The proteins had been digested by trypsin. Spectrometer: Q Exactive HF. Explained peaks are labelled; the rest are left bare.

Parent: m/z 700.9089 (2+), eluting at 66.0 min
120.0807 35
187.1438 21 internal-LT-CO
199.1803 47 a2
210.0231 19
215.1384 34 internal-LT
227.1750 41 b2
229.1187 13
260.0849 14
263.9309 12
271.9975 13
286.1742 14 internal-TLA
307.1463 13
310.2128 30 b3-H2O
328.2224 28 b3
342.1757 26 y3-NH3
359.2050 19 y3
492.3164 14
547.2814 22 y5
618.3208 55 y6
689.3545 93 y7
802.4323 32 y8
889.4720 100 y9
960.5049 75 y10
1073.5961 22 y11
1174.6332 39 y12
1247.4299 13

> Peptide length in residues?
Its length is 14 residues.

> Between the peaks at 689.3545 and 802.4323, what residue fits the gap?
Subtraction gives 113.0778, which matches the residue mass of leucine or isoleucine (L/I) (113.0841).

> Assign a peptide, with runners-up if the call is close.
LLTLASLAASTPSR (99%)

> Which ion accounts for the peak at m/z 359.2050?
m/z: 359.2050 | Ion: y3 | Description: the last 3 residues (PSR), charge 1+

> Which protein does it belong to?
Eukaryotic translation initiation factor 3 subunit M (ASPBRDRAFT_48622, A0A1L9U4R6), residues 316 to 329.

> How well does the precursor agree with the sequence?
Taking 700.9090 as the calculated m/z, the error equals -0.2 ppm.